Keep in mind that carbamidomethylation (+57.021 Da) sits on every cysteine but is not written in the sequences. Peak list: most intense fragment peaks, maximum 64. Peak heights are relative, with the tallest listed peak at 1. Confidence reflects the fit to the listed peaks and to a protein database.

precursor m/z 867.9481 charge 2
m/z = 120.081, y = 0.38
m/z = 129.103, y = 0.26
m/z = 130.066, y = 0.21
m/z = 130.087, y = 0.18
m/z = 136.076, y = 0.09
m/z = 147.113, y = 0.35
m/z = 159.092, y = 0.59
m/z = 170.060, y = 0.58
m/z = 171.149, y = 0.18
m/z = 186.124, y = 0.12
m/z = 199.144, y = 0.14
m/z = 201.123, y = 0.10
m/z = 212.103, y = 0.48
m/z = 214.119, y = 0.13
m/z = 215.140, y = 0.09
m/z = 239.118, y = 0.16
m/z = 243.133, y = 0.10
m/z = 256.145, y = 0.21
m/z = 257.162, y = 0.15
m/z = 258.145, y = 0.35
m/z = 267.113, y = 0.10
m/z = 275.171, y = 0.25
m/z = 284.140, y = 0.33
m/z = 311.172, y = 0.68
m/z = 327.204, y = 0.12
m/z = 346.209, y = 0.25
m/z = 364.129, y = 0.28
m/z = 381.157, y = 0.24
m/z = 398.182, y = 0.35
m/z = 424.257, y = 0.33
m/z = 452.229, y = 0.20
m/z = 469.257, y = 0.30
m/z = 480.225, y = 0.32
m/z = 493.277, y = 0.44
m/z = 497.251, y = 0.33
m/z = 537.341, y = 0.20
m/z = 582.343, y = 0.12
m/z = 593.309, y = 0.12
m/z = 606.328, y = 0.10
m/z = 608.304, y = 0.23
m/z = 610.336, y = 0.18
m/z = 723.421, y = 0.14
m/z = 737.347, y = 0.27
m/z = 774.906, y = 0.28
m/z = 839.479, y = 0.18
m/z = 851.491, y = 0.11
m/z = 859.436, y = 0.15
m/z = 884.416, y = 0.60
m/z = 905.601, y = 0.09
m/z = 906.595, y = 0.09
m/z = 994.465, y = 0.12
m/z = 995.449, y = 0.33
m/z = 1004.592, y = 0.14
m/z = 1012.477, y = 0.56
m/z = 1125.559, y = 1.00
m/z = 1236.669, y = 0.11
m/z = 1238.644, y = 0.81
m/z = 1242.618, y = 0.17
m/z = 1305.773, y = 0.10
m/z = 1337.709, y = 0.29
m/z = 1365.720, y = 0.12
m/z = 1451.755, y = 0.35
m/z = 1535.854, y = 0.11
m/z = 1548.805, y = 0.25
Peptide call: WPNVLLQFEDFAQK - high, 99%
Mods: none
Theoretical neutral mass: 1733.8777 Da
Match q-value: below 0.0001
Protein: NAD-dependent malic enzyme (maeA, Q7N6K4)
Peak annotations:
  120.08 F immonium
  129.10 y1-H2O
  130.09 y1-NH3
  147.11 y1
  159.09 W immonium
  186.12 int. NV-CO
  212.10 int. PN
  214.12 int. NV
  256.15 a2
  257.16 y2-H2O
  258.15 y2-NH3
  275.17 y2
  284.14 b2
  311.17 int. PNV
  327.20 int. NVL
  346.21 y3
  381.16 b3-NH3
  398.18 b3
  424.26 int. PNVL
  469.26 a4
  480.23 b4-NH3
  493.28 y4
  497.25 b4
  537.34 int. PNVLL
  582.34 a5
  593.31 b5-NH3
  608.30 y5
  610.34 b5
  723.42 b6
  737.35 y6
  774.91 y13²⁺
  859.44 precursor-NH3²⁺
  884.42 y7
  994.47 y8-H2O
  995.45 y8-NH3
  1012.48 y8
  1125.56 y9
  1238.64 y10
  1242.62 b10
  1337.71 y11
  1451.76 y12
  1548.81 y13

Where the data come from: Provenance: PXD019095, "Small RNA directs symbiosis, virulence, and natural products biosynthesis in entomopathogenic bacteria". The sample material stems from Photorhabdus laumondii. Protease for the digest: trypsin. The mass spectrometer was Q Exactive.